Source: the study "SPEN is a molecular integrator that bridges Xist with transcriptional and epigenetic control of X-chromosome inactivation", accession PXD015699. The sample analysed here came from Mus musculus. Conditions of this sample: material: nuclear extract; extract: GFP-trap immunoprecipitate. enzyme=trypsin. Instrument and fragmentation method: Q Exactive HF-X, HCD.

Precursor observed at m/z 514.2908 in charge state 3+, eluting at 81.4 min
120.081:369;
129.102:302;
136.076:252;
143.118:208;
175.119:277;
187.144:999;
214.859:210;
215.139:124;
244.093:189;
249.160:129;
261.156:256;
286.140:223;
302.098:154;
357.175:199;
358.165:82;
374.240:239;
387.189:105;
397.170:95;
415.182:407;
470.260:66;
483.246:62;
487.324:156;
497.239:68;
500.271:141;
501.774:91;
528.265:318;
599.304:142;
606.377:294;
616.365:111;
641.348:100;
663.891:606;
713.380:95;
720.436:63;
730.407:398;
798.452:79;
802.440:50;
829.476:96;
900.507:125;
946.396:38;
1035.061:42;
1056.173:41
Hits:
1. IGDEIIAVNELLNK: 99%
Mods: none; Chemical formula: C68H117N17O23; Theoretical neutral mass: 1539.8508 Da; Precursor mass error: -0.2 ppm; Explained intensity: 47%; Bonds covered: 10 of 13; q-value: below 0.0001; Species: Mus musculus; Residues whose order the peaks leave open: I1-D3, N13-K14
Peaks accounted for: y1-H2O+ at 129.10, a2+ at 143.12, y2+ at 261.16, b3+ at 286.14, internal-GDE at 302.10, internal-NEL at 357.18, y3+ at 374.24, a4+ at 387.19, b4-H2O+ at 397.17, b4+ at 415.18, internal-NELL at 470.26, y4+ at 487.32, a5+ at 500.27, b5+ at 528.27, y5+ at 616.37, b6+ at 641.35, y6-NH3+ at 713.38, y6+ at 730.41, y7+ at 829.48, y8+ at 900.51